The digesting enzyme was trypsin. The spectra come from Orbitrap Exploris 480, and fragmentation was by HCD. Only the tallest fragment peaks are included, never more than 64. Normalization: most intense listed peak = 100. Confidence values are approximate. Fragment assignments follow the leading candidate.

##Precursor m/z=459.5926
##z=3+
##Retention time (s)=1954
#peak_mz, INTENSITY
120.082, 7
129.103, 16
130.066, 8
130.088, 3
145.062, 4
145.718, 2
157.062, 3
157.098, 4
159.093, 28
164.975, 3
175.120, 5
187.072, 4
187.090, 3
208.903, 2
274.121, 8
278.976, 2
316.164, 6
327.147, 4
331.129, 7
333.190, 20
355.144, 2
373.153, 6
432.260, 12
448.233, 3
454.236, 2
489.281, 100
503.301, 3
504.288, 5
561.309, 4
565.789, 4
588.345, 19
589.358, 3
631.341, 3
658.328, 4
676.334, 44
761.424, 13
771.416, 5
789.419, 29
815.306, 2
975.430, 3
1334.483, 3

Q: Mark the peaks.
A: 175.120 = y1 +R | 333.190 = y3 +TG | 432.260 = y4 +V | 489.281 = y5 +G | 588.345 = y6 +V | 504.288 = b4 | 561.309 = b5 +G | 676.334 = b6 +D | 789.419 = b7 +I | 316.164 = y3-NH3 | 658.328 = b6-H2O | 771.416 = b7-H2O | 761.424 = a7 | 129.103 = internal VG-CO | 157.098 = internal VG | 120.082 = immonium F

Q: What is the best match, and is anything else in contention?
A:
* KFDIGDIVGVTGR, 99%

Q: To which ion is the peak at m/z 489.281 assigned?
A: Peak m/z 489.281 -> y5: the last 5 residues (GVTGR), charge 1+.

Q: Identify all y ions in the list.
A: y1, y3, y4, y5 and y6.

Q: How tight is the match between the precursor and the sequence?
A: Calculated m/z: 459.5893; error: +7.3 ppm.

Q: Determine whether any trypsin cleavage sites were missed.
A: The missed-cleavage count is 1, with no cut after K1.